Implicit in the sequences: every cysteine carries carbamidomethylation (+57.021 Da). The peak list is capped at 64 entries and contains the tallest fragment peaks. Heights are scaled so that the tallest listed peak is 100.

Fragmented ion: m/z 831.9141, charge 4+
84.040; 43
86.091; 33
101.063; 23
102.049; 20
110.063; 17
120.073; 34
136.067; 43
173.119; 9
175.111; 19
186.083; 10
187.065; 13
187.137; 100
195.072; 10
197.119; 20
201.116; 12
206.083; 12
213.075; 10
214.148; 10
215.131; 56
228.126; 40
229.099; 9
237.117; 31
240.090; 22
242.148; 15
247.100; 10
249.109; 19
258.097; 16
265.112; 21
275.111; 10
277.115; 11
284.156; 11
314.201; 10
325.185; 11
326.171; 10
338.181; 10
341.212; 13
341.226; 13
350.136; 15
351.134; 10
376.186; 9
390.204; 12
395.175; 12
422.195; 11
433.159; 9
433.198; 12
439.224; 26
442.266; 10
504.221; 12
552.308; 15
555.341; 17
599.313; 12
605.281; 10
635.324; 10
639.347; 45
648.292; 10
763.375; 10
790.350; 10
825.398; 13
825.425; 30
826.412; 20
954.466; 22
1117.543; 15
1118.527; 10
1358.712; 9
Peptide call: TIVQLFEEQAANTPDHTALQYEGESLTYR
How sure: 0.90
Mods: none | Formula: C146H222N38O51 | Error: +9.8 ppm | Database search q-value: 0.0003 | Observed mass: 3323.627 Da | Residues whose order the peaks leave open: T1-V3, F6-Y21, G23-E24, Y28-R29
Assigned peaks: {"b3": 314.201, "y2": 338.181, "y6-NH3 2+": 376.186, "y3-NH3": 422.195, "y3": 439.224, "b4": 442.266, "y4": 552.308, "b5": 555.341, "y5": 639.347, "y7": 825.398, "y8": 954.466}

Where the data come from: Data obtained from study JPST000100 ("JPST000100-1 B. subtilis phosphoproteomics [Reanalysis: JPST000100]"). Organism(s): Bacillus subtilis. Experimental condition: extract: phosphopeptide enrichment. Peptides were generated by digestion with trypsin. These spectra were measured on TripleTOF 5600.